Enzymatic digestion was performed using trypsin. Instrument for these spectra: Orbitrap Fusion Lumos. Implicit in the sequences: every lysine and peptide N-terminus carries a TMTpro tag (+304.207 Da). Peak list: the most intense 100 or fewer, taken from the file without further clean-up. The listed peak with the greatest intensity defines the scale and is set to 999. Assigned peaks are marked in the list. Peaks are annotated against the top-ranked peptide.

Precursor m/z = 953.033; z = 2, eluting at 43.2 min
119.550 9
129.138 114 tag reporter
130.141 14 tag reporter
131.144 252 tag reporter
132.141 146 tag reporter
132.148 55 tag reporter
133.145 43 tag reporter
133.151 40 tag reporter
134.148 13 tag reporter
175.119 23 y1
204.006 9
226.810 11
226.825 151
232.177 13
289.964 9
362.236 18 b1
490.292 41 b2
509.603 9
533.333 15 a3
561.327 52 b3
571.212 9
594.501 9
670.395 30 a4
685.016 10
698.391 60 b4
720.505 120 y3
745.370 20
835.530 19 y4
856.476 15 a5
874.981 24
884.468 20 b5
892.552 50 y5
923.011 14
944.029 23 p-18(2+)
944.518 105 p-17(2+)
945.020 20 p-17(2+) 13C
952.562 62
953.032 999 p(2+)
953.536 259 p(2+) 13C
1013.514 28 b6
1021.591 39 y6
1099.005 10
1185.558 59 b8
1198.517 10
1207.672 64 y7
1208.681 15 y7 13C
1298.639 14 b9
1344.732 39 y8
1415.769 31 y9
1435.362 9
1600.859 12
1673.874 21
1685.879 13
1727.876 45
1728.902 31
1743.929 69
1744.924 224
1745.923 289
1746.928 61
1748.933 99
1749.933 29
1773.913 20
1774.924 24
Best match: GQAHWEGDIKR (confidence 0.99)
Modified residues: only the fixed ones
Monoisotopic mass: 1904.0514 Da
Intensity explained: 68%
Cleavages seen: 10 of 10
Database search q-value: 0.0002
Precursor neutral mass: 1904.051 Da